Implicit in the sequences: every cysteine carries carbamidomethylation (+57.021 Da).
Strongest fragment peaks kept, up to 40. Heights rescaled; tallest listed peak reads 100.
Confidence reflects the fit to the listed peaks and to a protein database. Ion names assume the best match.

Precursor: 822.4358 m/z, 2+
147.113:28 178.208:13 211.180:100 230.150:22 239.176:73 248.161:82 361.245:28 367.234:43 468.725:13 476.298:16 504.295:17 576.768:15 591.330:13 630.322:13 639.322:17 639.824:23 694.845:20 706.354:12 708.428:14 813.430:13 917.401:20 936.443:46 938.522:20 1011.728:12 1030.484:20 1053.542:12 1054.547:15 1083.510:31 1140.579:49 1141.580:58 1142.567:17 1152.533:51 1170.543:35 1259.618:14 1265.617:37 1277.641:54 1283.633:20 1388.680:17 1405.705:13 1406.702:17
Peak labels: 147.11 y1; 248.16 y2; 361.25 y3; 708.43 y6; 938.52 y8; 1053.54 y9; 1140.58 y10; 1277.64 y11; 639.32 y11 2+; 1405.71 y12; 239.18 b2; 367.23 b3; 504.30 b4; 591.33 b5; 706.35 b6; 936.44 b8; 468.73 b8 2+; 1083.51 b9; 1170.54 b10; 1283.63 b11; 230.15 y2-H2O; 1259.62 y11-H2O; 630.32 y11-H2O 2+; 1388.68 y12-NH3; 694.85 y12-NH3 2+; 1152.53 b10-H2O; 576.77 b10-H2O 2+; 1265.62 b11-H2O; 211.18 a2; 476.30 a4; 813.43 prec-H2O 2+; 639.82 y11 2+ isotope; 1054.55 y9 isotope; 1141.58 y10 isotope; 1406.70 y12 isotope
Suggested sequence: (+26)-VLQHSDTEFSLITK
Estimated confidence: very likely
Calculated mass: 1642.8566 Da
Error: +0.2 ppm
Intensity explained: 93%
Backbone bonds with an ion: 11 of 13
From protein: Uncharacterized protein (Fjoh_2059, A5FI83)
Species: Flavobacterium johnsoniae
Residues whose order the peaks leave open: V1-L2, T7-E8

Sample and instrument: The sample analysed here came from Flavobacterium johnsoniae UW101. Sample conditions: strain: UW101; extract: SDS-PAGE gel bands, trypsin digest. Proteins were cut into peptides with trypsin. Instrument of acquisition: Orbitrap Fusion Lumos.